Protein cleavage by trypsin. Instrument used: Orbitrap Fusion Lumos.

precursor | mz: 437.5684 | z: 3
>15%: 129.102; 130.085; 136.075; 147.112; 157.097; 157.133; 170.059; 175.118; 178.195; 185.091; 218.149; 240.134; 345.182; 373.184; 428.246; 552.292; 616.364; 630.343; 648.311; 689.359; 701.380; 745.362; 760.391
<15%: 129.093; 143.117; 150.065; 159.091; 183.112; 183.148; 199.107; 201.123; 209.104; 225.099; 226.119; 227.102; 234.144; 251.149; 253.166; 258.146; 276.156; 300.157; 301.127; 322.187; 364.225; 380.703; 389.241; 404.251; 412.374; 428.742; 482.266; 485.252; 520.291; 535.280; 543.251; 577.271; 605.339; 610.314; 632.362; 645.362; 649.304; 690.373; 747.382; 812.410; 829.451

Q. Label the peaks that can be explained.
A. y1-H2O at 129.102; y1-NH3 at 130.085; y1 at 147.112; a2 at 157.097; b2 at 185.091; y2-H2O at 258.146; y2 at 276.156; y3 at 404.251; b5 at 482.266; y9++ at 520.291; b6 at 610.314; y5 at 630.343; y6 at 701.380; b8-H2O at 760.391; y7-NH3 at 812.410; y7 at 829.451

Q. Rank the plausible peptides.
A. SPSPLQAPEKEK
Confidence: firm
Another precursor seems to contribute: LAHYLEK (2+, m/z 437.24): b3 at 322.187; y3 at 389.241; b4 at 485.252; y5 at 689.359